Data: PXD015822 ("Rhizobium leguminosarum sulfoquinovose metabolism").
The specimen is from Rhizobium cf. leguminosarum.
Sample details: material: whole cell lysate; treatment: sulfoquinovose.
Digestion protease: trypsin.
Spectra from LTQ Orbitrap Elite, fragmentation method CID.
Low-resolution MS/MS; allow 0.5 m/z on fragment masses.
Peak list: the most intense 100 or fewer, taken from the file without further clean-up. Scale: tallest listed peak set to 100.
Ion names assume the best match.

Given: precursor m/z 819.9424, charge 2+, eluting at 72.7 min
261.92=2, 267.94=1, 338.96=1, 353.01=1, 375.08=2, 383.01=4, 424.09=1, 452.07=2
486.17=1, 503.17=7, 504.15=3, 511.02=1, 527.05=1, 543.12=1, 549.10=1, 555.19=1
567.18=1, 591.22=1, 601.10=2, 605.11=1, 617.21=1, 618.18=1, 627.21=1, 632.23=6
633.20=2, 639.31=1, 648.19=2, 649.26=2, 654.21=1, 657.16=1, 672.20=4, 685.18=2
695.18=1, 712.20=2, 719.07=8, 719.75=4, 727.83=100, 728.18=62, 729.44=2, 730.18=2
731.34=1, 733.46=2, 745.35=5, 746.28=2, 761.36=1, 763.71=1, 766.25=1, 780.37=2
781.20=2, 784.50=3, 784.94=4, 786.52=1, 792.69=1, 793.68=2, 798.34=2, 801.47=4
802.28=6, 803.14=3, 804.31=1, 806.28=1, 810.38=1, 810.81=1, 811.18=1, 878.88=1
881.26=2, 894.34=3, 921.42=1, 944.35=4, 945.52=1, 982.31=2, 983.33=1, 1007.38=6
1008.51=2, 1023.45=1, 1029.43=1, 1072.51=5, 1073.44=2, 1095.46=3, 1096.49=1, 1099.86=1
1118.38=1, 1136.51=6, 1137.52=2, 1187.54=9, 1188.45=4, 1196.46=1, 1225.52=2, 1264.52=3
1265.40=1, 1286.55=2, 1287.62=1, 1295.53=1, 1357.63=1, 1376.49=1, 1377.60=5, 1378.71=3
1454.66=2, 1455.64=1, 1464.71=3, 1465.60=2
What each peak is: y3 +LSR at 375.08, y4 +Q at 503.17, y5 +E at 632.23, y6 +L at 745.35, y8 +QA at 944.35, y9 +Q at 1072.51, y10 +D at 1187.54, y11 +V at 1286.55, y13^2 +PA at 727.83, y14^2 +L at 784.50, b5 at 452.07, b9 at 894.34, b10 +L at 1007.38, b11 +E at 1136.51, b12 +Q at 1264.52, b13 +L at 1377.60, b14 +S at 1464.71, y7-18 at 798.34, y13-18^2 at 719.07, y4 13C at 504.15, y5 13C at 633.20, y6 13C at 746.28, y8 13C at 945.52, b10 13C at 1008.51, y9 13C at 1073.44, b11 13C at 1137.52, y10 13C at 1188.45, b12 13C at 1265.40, y11 13C at 1287.62, b13 13C at 1378.71, b14 13C at 1465.60
Leading candidate: ALPAVDQQALEQLSR
Assignment confidence: near certain
Could also be: none close
Mods: none | Mass error: -2.1 ppm | Intensity explained: 55% | Backbone bonds with an ion: 12 of 14 | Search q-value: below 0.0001 | Measured neutral mass: 1637.870 Da | Order taken from the database: P3-A4, Q8-A9